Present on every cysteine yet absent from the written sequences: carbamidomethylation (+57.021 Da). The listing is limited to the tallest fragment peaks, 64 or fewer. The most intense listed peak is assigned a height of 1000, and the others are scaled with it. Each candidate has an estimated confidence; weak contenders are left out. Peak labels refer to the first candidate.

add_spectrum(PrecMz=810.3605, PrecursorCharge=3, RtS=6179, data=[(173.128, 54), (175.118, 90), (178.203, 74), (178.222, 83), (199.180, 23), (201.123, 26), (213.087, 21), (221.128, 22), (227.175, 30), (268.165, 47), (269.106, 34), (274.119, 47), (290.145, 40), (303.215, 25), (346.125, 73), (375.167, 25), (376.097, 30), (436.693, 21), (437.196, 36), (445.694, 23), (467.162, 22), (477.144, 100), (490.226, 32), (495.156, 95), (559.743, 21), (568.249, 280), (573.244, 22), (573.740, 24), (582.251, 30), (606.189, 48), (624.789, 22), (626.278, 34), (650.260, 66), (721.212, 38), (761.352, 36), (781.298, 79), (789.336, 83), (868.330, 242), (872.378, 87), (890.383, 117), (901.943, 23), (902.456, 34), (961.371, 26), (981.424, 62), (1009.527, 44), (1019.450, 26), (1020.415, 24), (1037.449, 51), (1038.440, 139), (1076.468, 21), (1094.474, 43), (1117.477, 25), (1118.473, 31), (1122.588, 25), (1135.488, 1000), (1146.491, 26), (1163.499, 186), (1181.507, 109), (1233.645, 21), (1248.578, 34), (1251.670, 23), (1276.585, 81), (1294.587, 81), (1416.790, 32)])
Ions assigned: 173.128: internal SL-CO, 175.118: y1, 201.123: internal SL, 268.165: internal LPG, 269.106: b2, 290.145: y2, 436.693: b8-H2O(2+), 437.196: b4-H2O, 445.694: b8(2+), 490.226: y4, 568.249: y10(2+), 582.251: b11-H2O(2+), 624.789: y11(2+), 626.278: b6, 650.260: y5, 761.352: y14-H2O(2+), 781.298: y6, 789.336: b7, 868.330: y7, 872.378: b8-H2O, 890.383: b8, 981.424: y8, 1019.450: b9-H2O, 1020.415: b9-NH3, 1037.449: b9, 1038.440: y9, 1076.468: b10-H2O, 1094.474: b10, 1117.477: y10-H2O, 1118.473: y10-NH3, 1135.488: y10, 1163.499: b11-H2O, 1181.507: b11, 1248.578: y11, 1276.585: b12-H2O, 1294.587: b12
First choice: MHSVNGYTFGSLPGLSMCAEDR [0.99]
PTMs: only the fixed ones | Calculated mass: 2428.0610 Da | Precursor error: -0.5 ppm | Backbone bonds with an ion: 16 of 21 | Observed mass: 2428.060 Da

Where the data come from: Organism(s): Macaca mulatta. Sample conditions: material: depleted plasma; health: cortical injury of primary motor cortex; time: 14 days after injury (before second infusion). The peptides result from digestion with trypsin. Instrument: Orbitrap Fusion Lumos (fragmentation by HCD).